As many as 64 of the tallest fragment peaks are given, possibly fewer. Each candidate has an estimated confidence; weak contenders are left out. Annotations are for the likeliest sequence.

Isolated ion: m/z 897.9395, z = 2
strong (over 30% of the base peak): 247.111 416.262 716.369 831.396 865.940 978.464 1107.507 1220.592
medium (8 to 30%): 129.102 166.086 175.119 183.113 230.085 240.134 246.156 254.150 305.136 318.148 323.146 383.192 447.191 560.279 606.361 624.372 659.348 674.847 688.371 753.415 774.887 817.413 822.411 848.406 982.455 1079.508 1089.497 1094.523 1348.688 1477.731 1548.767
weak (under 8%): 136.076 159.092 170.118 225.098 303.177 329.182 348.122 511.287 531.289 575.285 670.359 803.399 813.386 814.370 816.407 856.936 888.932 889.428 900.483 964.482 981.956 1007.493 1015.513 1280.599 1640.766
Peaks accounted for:
175.119: y1
183.113: b2-CH4SO
247.111: b2
254.150: b3-CH4SO
303.177: y2
318.148: b3
329.182: internal AEK
348.122: internal M(+15.99)AE
383.192: b4-CH4SO
416.262: y3
447.191: b4
511.287: b5-CH4SO
531.289: y4
575.285: b5
624.372: b6-CH4SO
659.348: y5
670.359: b6-H2O
674.847: y11++
688.371: b6
716.369: y6
753.415: b7-CH4SO
774.887: y13++
813.386: y7-H2O
814.370: y7-NH3
816.407: y14-CH4SO++
817.413: b7
831.396: y7
848.406: y14++
865.940: parent-CH4SO++
888.932: parent-H2O++
889.428: parent-NH3++
900.483: b8-CH4SO
964.482: b8
978.464: y8
1015.513: b9-CH4SO
1079.508: b9
1089.497: y9-H2O
1107.507: y9
1220.592: y10
1348.688: y11
1477.731: y12
1548.767: y13
Putative peptide: VM(+15.99)AEKLEFN(+0.98)GQDLQR (0.99)
Modified residues: oxidation on M2 and deamidation on N9 | Elemental formula: C76H123N21O27S | Calculated monoisotopic mass: 1793.8618 Da | Mass error: +1.5 ppm | Explained intensity: 79% | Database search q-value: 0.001 | Observed mass: 1793.864 Da | Residues the ladder does not order: none

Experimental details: Enzyme used for proteolysis: trypsin. Recorded with HCD fragmentation (instrument: Q Exactive HF).